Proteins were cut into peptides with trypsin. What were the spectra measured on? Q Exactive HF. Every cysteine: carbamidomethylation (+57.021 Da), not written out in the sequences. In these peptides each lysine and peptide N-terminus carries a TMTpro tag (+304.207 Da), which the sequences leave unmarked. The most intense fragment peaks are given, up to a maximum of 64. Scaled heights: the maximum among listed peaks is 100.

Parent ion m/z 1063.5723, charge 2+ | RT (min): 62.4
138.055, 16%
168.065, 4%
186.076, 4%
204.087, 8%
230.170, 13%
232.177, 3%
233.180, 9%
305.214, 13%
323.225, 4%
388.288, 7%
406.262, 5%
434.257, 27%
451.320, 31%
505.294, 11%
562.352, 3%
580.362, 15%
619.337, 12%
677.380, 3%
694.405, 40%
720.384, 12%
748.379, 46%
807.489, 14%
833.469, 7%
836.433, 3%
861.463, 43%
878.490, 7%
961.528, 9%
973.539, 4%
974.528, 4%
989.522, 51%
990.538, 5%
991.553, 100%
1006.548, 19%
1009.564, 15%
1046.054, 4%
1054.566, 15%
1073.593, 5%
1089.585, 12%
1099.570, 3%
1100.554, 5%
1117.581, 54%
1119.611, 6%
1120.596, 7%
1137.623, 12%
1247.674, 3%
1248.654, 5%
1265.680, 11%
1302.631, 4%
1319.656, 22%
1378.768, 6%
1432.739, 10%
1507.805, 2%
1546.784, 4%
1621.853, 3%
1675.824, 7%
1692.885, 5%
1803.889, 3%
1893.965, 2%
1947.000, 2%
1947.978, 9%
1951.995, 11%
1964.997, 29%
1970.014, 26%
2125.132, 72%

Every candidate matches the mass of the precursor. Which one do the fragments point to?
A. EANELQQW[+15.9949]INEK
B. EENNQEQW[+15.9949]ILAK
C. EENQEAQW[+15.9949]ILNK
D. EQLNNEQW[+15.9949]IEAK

Answer: A, EANELQQW[+15.9949]INEK. b and y ions matched to peaks: 22 for A, 4 for B, 4 for C and 4 for D.

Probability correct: 90%
Marked peaks:
305.214 intact tag
406.262 a1
434.257 b1
451.320 y1
505.294 b2
562.352 y2-H2O
580.362 y2
619.337 b3
677.380 y3-NH3
694.405 y3
720.384 a4
748.379 b4
807.489 y4
833.469 a5
861.463 b5
961.528 a6
989.522 b6
991.553 y5-H2O
1009.564 y5
1054.566 precursor-H2O²⁺
1089.585 a7
1099.570 b7-H2O
1100.554 b7-NH3
1117.581 b7
1119.611 y6-H2O
1120.596 y6-NH3
1137.623 y6
1247.674 y7-H2O
1248.654 y7-NH3
1265.680 y7
1302.631 b8-NH3
1319.656 b8
1378.768 y8
1432.739 b9
1507.805 y9
1546.784 b10
1621.853 y10
1675.824 b11
1692.885 y11